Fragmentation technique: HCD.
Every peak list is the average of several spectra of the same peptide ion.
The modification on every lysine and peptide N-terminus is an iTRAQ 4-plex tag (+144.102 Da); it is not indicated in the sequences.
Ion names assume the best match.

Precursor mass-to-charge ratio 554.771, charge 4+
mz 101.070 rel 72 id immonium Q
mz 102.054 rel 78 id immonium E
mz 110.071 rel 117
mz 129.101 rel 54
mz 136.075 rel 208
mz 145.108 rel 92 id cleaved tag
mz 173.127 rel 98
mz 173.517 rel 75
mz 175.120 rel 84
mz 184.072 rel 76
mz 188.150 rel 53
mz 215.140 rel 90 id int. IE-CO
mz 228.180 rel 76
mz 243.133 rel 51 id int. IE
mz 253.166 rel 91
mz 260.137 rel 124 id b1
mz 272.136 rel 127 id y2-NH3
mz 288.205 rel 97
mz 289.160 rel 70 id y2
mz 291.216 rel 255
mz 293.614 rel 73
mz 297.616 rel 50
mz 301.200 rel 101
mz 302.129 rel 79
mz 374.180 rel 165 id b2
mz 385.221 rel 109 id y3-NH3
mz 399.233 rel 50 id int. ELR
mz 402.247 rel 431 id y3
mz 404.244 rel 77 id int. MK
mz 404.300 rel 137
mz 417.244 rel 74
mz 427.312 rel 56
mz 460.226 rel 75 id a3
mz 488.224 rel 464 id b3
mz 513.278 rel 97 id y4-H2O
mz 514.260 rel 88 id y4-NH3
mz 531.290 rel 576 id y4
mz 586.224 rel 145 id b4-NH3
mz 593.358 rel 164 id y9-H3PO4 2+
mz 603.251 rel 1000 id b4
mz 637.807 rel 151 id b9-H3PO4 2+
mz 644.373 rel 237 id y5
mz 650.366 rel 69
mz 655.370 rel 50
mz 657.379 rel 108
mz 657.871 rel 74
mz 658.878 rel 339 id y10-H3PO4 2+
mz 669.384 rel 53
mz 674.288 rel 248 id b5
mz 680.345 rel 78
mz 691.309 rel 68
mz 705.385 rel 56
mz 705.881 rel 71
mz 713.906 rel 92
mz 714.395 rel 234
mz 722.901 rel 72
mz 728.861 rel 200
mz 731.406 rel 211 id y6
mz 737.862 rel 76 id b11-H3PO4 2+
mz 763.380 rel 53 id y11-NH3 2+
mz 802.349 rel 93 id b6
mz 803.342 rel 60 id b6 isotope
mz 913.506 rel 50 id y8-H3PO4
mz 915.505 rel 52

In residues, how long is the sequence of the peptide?
The peptide is 16 residues long.

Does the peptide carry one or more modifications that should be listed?
Yes. The peptide carries the following: phosphorylation on S9.

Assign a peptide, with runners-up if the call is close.
DNNDAQMKS(ph)LSIELRN (98%)

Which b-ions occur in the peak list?
b1, b2, b3, b4, b5 and b6.

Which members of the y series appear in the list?
y2, y3, y4, y5 and y6.

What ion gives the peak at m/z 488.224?
That peak, m/z 488.224, is b3: the first 3 residues (DNN), charge 1+.

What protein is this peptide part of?
Formate-nitrite transporter (PF3D7_0316600, O77389), residues 294 to 309.